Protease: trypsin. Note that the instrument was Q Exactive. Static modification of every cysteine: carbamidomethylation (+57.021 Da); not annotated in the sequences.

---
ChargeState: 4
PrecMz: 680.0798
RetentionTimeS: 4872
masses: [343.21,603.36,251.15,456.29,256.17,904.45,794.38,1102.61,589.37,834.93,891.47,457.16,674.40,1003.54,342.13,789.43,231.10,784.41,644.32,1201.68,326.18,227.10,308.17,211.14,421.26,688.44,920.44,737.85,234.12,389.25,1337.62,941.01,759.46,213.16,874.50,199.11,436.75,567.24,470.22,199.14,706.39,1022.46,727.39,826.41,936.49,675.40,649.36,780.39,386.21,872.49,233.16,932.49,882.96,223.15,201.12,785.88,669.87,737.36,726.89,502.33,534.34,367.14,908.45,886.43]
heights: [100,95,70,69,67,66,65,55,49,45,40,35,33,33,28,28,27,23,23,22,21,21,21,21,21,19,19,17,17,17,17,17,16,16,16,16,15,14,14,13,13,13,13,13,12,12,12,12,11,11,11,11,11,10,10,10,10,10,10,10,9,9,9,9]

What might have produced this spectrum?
{"LHGILN(deam)GVDTHEWNPEDDAFLPAR": 0.98}

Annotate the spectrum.
199.11: internal-PE-CO
211.14: internal-LP
223.15: a_2
227.10: internal-PE
251.15: b_2
308.17: b_3
326.18: y_3-NH3
342.13: internal-PED
343.21: y_3
386.21: y_7-H2O++
421.26: b_4
456.29: y_4
457.16: internal-PEDD
534.34: b_5
603.36: y_5
644.32: b_12++
649.36: b_6
674.40: y_6
706.39: b_7
737.36: b_13++
789.43: y_7
794.38: b_14++
886.43: y_8-H2O
904.45: y_8
1022.46: b_18++